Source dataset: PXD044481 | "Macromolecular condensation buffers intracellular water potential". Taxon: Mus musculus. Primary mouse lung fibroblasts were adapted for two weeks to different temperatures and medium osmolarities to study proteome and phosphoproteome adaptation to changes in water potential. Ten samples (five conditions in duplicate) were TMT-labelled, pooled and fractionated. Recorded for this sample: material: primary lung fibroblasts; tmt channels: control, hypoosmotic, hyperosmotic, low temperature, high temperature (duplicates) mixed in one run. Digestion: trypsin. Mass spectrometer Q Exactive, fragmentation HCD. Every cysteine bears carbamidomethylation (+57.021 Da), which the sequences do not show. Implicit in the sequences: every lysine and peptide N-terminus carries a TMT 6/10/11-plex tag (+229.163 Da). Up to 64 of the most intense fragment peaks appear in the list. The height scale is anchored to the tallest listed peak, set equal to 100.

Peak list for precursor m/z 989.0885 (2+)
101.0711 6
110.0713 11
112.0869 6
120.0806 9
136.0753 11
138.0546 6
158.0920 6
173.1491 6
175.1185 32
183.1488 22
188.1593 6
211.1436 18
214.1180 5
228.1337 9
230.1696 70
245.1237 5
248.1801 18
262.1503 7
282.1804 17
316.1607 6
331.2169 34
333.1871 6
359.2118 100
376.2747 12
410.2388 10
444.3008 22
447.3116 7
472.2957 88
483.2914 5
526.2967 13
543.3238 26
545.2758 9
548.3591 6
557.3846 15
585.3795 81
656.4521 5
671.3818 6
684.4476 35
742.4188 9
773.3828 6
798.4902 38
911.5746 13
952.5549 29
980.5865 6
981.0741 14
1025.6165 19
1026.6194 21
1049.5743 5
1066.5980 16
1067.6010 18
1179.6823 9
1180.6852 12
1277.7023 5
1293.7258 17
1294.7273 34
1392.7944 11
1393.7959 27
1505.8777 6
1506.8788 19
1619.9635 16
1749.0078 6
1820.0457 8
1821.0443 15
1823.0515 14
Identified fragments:
101.0711 imm. Q
112.0869 imm. R-NH3
158.0920 y1-NH3
175.1185 y1
183.1488 internal-PI-CO
211.1436 internal-PI
214.1180 internal-VN
228.1337 internal-NL
230.1696 whole tag
245.1237 y2-NH3
262.1503 y2
282.1804 internal-PIA
316.1607 y3-NH3
331.2169 a1
333.1871 y3
359.2118 b1
410.2388 internal-PIAQ
444.3008 a2
472.2957 b2
526.2967 y5-NH3
543.3238 y5
557.3846 a3
585.3795 b3
656.4521 a4
671.3818 y6
684.4476 b4
742.4188 y7
798.4902 b5
911.5746 b6
952.5549 y9
1025.6165 b7
1026.6194 b7 iso1
1049.5743 y10-NH3
1066.5980 y10
1067.6010 y10 iso1
1179.6823 y11
1180.6852 y11 iso1
1293.7258 y12
1392.7944 y13
1505.8777 y14
Putative peptide: ELLVNLNPIAQPLASR
Match confidence: very strong, 99%
Modifications: only the fixed ones | Monoisotopic mass: 1976.1622 Da | Intensity explained: 76% | Organism: Mus musculus | Observed mass: 1976.162 Da | Residues the ladder does not order: P8-I9, P12-L13